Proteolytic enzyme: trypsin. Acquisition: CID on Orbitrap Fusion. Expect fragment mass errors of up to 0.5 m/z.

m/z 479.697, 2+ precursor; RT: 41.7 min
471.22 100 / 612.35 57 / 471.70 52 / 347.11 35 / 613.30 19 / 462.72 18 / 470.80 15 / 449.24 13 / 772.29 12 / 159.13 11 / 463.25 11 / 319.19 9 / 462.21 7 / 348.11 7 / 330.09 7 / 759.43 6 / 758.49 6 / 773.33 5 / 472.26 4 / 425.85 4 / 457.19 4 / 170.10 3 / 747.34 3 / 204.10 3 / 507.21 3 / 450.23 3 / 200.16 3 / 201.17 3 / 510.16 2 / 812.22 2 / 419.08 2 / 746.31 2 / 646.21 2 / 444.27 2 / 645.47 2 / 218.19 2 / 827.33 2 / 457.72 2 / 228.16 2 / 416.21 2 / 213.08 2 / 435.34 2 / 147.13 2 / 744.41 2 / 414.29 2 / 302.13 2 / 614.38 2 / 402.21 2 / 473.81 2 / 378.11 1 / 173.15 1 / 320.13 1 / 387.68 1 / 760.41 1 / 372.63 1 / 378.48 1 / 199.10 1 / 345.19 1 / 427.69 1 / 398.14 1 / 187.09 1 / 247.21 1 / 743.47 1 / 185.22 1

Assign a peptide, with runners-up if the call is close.
1) WC[Carbamidomethyl]YAC[Carbamidomethyl]AK (0.99)

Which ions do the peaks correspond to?
y5 (612.35), b2 (347.11), y5 isotope (613.30), precursor-H2O 2+ (470.80), y4 (449.24), y6 (772.29), a2 (319.19), y6 isotope (773.33), y4 isotope (450.23), y2-H2O (200.16), b3 (510.16), b6 (812.22)